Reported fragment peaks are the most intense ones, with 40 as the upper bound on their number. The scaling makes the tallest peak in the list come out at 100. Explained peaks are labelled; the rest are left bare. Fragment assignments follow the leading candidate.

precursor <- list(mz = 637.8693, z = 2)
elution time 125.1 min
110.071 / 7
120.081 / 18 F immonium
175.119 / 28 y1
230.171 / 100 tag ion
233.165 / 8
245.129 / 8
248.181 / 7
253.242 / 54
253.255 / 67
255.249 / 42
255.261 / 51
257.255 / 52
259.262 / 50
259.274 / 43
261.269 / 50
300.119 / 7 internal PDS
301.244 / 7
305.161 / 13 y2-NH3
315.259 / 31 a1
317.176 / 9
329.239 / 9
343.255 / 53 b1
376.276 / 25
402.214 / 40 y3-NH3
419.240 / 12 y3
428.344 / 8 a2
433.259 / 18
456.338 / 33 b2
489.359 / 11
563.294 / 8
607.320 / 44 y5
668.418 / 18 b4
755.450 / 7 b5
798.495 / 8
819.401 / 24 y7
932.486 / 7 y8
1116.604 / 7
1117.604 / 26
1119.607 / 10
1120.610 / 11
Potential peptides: {"(+229.16)-LIPDSTPFR": "99%"}
PTMs: a TMT 6/10/11-plex tag on the N-terminus | Mass error: +0.6 ppm | Matched intensity: 43% | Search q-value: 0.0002 | Species: Mytilus galloprovincialis | Measured neutral mass: 1273.724 Da | Order taken from the database: P3-D4, P7-F8

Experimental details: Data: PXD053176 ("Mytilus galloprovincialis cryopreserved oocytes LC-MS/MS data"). The sample under study is from Mytilus galloprovincialis. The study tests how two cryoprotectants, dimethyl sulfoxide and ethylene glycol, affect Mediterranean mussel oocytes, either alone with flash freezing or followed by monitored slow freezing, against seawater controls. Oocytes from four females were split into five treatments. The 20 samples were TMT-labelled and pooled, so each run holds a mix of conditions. Proteolysis: trypsin. Instrument for these spectra: LTQ Orbitrap Elite.